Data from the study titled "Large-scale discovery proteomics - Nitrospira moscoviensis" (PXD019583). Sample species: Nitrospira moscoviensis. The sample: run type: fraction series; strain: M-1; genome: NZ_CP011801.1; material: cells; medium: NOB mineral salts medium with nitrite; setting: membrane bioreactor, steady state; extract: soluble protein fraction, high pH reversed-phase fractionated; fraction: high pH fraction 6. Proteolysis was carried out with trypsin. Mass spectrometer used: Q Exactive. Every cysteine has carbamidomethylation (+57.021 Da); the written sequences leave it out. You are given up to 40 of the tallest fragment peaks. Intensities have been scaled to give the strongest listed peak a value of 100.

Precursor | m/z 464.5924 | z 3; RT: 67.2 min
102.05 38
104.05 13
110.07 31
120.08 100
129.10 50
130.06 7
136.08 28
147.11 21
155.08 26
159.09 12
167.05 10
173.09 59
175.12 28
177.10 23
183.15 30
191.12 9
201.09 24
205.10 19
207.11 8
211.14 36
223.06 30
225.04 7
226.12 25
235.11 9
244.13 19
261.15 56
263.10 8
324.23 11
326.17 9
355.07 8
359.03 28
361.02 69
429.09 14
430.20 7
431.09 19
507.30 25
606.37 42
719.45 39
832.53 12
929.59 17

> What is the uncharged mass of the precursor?
It is 1390.755 Da, since (m/z − 1.00728) × 3 gives that value.

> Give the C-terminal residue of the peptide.
R (arginine).

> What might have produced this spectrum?
AEFDPLIVGFKR
Confidence: 0.99

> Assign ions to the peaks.
| m/z | ion |
|---|---|
| 102.05 | E immonium |
| 120.08 | F immonium |
| 173.09 | a2 |
| 175.12 | y1 |
| 201.09 | b2 |
| 324.23 | PLI internal |
| 326.17 | DPL internal |
| 507.30 | y4 |
| 606.37 | y5 |
| 719.45 | y6 |
| 832.53 | y7 |
| 929.59 | y8 |

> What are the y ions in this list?
y1, y4, y5, y6, y7 and y8.

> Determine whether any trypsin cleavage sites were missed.
The number of missed sites is 1: after K11.

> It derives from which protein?
Glycine--tRNA ligase beta subunit (glyS, A0A0K2GG37), residues 619 to 630.